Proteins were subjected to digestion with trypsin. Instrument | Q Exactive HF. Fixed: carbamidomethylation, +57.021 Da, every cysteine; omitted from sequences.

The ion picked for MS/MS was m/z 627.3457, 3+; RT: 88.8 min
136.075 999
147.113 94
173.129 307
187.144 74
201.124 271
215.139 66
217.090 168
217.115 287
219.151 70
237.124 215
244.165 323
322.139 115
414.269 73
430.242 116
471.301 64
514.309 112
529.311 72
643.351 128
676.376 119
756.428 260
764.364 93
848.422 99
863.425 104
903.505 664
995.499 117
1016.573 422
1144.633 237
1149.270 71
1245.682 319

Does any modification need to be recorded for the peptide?
No modification to report.

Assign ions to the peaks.
136.075 -> imm. Y | 147.113 -> y(1) | 173.129 -> a(2) | 187.144 -> TL-CO internal | 201.124 -> b(2) | 215.139 -> TL internal | 244.165 -> y(2) | 322.139 -> TYG internal | 514.309 -> y(4) | 643.351 -> y(5) | 756.428 -> y(6) | 903.505 -> y(7) | 1016.573 -> y(8) | 1144.633 -> y(9) | 1245.682 -> y(10)

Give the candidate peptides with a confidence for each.
VTYGTLTQLFLENRPK (prob. 99%)

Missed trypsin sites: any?
There are none.

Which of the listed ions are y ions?
y1, y2, y4, y5, y6, y7, y8, y9 and y10.

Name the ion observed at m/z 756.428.
Peak at m/z 756.428, assigned y(6): the last 6 residues (LENRPK), charge 1+.